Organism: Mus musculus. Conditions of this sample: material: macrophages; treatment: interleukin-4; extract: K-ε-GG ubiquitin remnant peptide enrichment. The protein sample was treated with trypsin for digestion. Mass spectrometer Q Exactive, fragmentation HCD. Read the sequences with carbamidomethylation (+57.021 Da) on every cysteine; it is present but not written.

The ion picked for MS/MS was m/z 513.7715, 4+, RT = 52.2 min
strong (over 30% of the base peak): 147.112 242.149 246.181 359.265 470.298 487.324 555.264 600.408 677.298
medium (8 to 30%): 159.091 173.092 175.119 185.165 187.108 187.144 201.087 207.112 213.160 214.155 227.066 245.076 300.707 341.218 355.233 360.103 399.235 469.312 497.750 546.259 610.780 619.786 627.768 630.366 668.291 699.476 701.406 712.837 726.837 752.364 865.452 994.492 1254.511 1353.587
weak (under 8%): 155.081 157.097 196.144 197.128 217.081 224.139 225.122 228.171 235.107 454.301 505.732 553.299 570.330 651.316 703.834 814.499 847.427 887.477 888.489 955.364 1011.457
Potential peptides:
- VGK(gg)DHTLEDEDVIQIVK, probability 99%
Modified residues: a diglycine remnant of ubiquitin on K3 | Elemental formula: C88H146N24O32 | Calculated mass: 2051.0535 Da | Backbone bonds with an ion: 14 of 16 | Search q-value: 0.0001 | Protein match: Developmentally-regulated GTP-binding protein 1 (Drg1, P32233) | Position in protein: 350-366 | Species: Mus musculus | Neutral mass: 2051.057 Da | Residues whose order the peaks leave open: V1-G2, D4-H5
Peak labels:
600.408  y5
677.298  b11(2+)
487.324  y4
555.264  b9(2+)
242.149  int. IQ
147.112  y1
246.181  y2
359.265  y3
470.298  y4-NH3
619.786  b10(2+)
1353.587  b11
469.312  y4-H2O
355.233  int. IQI
245.076  int. ED
994.492  b8
668.291  b11-H2O(2+)
185.165  int. VI-CO
341.218  int. VIQ
227.066  int. ED-H2O
699.476  y6
214.155  int. IQ-CO
865.452  b7
300.707  y5(2+)
726.837  b12(2+)
399.235  b3
497.750  b8(2+)
360.103  int. DED
213.160  int. VI
752.364  b6
546.259  b9-H2O(2+)
610.780  b10-H2O(2+)
217.081  int. ED-CO
454.301  int. VIQI
814.499  y7
651.316  b5
228.171  y2-H2O
157.097  b2